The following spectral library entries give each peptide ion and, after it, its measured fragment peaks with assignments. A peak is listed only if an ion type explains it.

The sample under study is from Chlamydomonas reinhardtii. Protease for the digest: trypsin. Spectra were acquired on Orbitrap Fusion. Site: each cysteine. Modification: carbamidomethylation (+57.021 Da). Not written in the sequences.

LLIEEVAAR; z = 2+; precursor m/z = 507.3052
72.081 (I=9) = V immonium; 86.097 (I=100) = L/I immonium; 175.119 (I=5) = y(1); 199.181 (I=41) = a(2); 227.175 (I=30) = b(2); 317.191 (I=6) = y(3)
416.262 (I=9) = y(4); 545.302 (I=22) = y(5); 674.346 (I=34) = y(6); 787.422 (I=44) = y(7)
Probability: 0.99

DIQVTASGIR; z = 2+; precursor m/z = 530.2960
84.045 (I=18) = Q-NH3 immonium; 86.097 (I=93) = L/I immonium; 88.040 (I=11) = a(1); 101.071 (I=45) = Q immonium; 175.119 (I=13) = y(1); 201.123 (I=100) = a(2)
228.135 (I=9) = int QV; 229.117 (I=12) = b(2); 357.174 (I=14) = b(3); 407.232 (I=18) = y(8)-H2O++; 432.255 (I=28) = y(4); 503.291 (I=17) = y(5)
604.340 (I=68) = y(6); 703.407 (I=55) = y(7); 831.462 (I=16) = y(8)
Probability: 0.90